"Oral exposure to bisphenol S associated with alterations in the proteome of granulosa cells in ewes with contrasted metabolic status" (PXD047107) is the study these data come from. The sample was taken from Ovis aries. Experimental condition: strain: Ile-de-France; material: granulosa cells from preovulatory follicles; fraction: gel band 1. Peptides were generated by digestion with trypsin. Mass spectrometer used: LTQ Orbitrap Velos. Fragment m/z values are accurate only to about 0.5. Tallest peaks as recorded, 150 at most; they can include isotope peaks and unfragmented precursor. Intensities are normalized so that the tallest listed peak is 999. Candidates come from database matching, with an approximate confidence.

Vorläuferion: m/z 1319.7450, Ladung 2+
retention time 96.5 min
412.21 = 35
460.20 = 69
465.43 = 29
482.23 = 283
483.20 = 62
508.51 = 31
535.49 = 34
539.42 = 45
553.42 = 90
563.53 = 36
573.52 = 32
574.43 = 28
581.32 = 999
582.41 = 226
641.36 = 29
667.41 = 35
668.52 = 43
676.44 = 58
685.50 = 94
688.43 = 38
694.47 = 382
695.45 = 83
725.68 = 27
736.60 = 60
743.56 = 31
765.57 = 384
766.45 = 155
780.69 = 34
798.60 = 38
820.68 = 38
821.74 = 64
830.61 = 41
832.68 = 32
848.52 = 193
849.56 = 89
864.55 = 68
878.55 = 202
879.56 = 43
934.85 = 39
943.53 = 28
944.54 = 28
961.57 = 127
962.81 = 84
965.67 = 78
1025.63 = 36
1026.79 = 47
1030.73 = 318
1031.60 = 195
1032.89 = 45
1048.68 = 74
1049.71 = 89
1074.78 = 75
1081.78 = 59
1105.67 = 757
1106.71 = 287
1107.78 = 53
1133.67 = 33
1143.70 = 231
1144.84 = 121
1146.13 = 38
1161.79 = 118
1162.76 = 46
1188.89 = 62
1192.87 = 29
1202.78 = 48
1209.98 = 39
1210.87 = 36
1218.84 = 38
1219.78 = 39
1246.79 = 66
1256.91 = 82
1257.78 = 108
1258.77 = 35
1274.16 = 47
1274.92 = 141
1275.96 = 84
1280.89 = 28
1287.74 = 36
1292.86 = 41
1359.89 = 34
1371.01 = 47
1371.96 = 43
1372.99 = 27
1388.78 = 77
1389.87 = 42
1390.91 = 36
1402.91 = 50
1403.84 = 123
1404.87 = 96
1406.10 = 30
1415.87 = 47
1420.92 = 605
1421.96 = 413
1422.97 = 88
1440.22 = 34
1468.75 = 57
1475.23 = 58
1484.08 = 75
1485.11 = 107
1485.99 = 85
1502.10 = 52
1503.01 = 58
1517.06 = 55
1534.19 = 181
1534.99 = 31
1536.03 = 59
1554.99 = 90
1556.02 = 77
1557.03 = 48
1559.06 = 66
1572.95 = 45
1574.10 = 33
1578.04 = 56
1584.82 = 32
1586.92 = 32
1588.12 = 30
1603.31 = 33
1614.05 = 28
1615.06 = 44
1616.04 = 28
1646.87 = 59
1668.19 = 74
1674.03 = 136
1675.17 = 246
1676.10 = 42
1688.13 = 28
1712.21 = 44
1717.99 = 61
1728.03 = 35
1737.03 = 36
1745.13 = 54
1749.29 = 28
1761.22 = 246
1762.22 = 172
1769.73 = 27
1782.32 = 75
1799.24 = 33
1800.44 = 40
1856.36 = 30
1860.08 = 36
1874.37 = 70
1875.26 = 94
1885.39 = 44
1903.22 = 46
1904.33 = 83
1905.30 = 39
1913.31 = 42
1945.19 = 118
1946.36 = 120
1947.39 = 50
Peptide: (-17.03)-QLEQVIAINLLPSRDTQYLSLIK, very strong, 99%
Modified residues: cyclisation to pyroglutamate on the N-terminus | Molecular formula: C120H200N30O36 | Monoisotopic mass: 2637.4742 Da | Precursor mass error: +0.5 ppm | Intensity explained: 49% | Bonds covered: 12 of 22 | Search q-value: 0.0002 | Observed mass: 2637.475 Da
Peak annotations: 465.43: b4-NH3, 482.23: b4, 483.20: b4 isotope, 553.42: a5, 573.52: y5, 581.32: b5, 582.41: b5 isotope, 676.44: b6-H2O, 694.47: b6, 695.45: b6 isotope, 736.60: y6, 765.57: b7, 766.45: b7 isotope, 864.55: y7, 878.55: b8, 879.56: b8 isotope, 965.67: y8, 1105.67: b10, 1106.71: b10 isotope, 1219.78: y10-NH3, 1403.84: y12-NH3, 1404.87: y12-NH3 isotope, 1420.92: y12, 1421.96: y12 isotope, 1534.19: y13, 1559.06: b14, 1674.03: b15, 1761.22: y15, 1762.22: y15 isotope, 1903.22: b17, 1945.19: y17, 1946.36: y17 isotope